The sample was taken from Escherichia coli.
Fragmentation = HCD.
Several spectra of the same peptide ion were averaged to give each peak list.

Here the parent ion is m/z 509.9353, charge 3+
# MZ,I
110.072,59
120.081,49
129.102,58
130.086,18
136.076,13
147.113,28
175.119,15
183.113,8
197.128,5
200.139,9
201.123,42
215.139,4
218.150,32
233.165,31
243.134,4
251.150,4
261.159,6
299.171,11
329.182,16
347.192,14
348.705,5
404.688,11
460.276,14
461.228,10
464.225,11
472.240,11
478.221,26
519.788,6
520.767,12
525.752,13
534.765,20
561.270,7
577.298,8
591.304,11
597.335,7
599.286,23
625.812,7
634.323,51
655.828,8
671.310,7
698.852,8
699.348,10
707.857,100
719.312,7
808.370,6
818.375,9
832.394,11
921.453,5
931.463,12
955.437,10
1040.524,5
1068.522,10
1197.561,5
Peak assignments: y1 +K at 147.113, y2 +A at 218.150, y3 +E at 347.192, y4 +I at 460.276, y5 +H at 597.335, y5^2+ at 299.171, y6^2+ +V at 348.705, y9^2+ +RGE at 519.788, y10^2+ +D at 577.298, y11^2+ +N at 634.323, y12^2+ +F at 707.857, y12^3+ at 472.240, b2 +IF at 261.159, b7 at 832.394, b8 +V at 931.463, b9 +H at 1068.522, b9^2+ at 534.765, b10^2+ +I at 591.304, b11^2+ +E at 655.828, y1-H2O at 129.102, y1-NH3 at 130.086, y2-H2O at 200.139, y2-NH3 at 201.123, y3-H2O at 329.182, y11-NH3^2+ at 625.812, y12-H2O^2+ at 698.852, y12-NH3^2+ at 699.348, a2 at 233.165, a9 at 1040.524, int. IE-CO at 215.139, int. IE at 243.134, int. HI at 251.150, imm. H at 110.072, imm. F at 120.081
Putative IDs:
  IFNDRGEVHIEAK (prob. 99%)
Mods: none
Chemical formula: C67H106N20O21
Theoretical neutral mass: 1526.7841 Da
Explained intensity: 77%
Cleavages seen: 10 of 12
Organism: Escherichia coli
Order not shown by the fragments: R5-E7